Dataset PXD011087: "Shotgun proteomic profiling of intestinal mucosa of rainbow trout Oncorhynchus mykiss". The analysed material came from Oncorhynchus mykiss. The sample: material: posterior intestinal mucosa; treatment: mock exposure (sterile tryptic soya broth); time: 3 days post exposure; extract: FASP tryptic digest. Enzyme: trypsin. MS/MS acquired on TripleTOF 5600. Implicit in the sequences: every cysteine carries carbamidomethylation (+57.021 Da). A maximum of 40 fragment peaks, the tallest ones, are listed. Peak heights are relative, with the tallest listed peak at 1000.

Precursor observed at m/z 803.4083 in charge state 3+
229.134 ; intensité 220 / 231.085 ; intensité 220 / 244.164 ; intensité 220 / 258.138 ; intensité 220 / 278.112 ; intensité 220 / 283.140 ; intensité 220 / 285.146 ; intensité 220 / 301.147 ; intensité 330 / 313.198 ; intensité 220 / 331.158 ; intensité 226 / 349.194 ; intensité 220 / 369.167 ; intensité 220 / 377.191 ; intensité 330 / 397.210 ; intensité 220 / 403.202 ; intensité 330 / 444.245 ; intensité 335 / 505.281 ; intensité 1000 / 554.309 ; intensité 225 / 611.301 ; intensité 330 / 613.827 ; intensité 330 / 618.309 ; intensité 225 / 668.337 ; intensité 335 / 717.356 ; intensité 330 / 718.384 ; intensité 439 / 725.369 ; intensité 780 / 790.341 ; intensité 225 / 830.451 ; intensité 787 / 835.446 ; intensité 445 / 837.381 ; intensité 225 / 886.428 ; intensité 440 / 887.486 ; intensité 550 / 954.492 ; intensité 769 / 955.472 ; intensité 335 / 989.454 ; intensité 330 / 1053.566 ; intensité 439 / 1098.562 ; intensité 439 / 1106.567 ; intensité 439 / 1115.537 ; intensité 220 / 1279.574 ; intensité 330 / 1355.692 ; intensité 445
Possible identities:
#1 VIGFHYLGPNAGEVTQGYGVAMK: strong
Chemical formula: C110H166N28O31S
Theoretical neutral mass: 2407.1995 Da
Error: +1.5 ppm
Backbone bonds with an ion: 10 of 22
Order taken from the database: V1-H5, Y6-L7, P9-N10, A11-G12, V14-Q16, G19-V20, A21-K23
Peak assignments: 278.112 internal GYG; 283.140 internal PNA; 349.194 y3; 444.245 b8 2+; 505.281 y5; 554.309 b5; 611.301 y12-H2O 2+; 613.827 b12 2+; 668.337 y6; 725.369 y7; 830.451 b7; 887.486 b8; 1098.562 b10; 1355.692 b13